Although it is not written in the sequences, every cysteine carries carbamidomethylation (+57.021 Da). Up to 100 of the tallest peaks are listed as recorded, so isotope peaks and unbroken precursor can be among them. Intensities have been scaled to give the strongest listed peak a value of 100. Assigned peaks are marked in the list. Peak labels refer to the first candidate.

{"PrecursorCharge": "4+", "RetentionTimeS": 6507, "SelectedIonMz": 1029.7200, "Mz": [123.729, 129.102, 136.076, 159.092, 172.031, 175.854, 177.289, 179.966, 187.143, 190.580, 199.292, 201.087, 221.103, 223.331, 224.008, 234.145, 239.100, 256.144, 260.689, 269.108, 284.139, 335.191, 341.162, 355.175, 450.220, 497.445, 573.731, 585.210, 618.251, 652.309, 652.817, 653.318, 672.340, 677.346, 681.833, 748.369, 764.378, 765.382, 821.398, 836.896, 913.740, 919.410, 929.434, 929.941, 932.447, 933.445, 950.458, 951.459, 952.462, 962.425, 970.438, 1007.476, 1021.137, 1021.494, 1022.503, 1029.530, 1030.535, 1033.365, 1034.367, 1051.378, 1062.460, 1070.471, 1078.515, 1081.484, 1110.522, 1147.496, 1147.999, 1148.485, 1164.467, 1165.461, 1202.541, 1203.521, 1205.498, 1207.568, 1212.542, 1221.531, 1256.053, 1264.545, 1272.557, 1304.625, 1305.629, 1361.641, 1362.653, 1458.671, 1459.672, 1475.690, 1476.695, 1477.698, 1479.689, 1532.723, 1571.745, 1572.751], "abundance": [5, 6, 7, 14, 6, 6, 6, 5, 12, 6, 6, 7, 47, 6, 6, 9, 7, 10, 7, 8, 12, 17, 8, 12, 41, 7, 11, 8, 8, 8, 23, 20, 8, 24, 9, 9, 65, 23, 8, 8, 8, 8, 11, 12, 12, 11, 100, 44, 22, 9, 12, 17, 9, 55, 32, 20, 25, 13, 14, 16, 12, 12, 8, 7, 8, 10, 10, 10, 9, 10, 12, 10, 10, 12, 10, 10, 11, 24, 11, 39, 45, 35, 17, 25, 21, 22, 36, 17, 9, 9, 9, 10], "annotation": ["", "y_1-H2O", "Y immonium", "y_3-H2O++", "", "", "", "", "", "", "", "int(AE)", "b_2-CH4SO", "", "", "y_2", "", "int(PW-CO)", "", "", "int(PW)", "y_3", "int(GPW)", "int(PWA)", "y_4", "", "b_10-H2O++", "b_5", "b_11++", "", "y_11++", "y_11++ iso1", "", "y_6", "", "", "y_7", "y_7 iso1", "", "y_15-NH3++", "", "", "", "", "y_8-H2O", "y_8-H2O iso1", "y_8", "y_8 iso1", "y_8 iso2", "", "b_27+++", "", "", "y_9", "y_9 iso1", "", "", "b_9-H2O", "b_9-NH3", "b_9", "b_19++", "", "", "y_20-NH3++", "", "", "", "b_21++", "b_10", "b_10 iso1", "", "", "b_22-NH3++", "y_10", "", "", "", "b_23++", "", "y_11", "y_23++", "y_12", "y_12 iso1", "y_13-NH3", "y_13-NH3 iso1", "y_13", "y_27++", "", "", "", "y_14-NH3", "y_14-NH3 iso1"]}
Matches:
1) HM[Oxidation]NADTDYSIAEAAFNK[Acetyl]GETAMTINGPWAWSNIDTSK (prob. 0.60)

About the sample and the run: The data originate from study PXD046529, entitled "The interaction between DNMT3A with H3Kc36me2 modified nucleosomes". The sample originates from Homo sapiens. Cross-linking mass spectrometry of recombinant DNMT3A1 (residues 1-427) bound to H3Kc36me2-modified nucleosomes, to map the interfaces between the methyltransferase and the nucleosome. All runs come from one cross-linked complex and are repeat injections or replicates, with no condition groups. The sample: material: recombinant DNMT3A1 (1-427) in complex with H3Kc36me2 nucleosomes; treatment: EDC/sulfo-NHS cross-linking; extract: gel bands above DNMT3A1 1-427, tryptic digest. The peptides come from proteins digested with trypsin. Analysis was carried out on Orbitrap Fusion Lumos.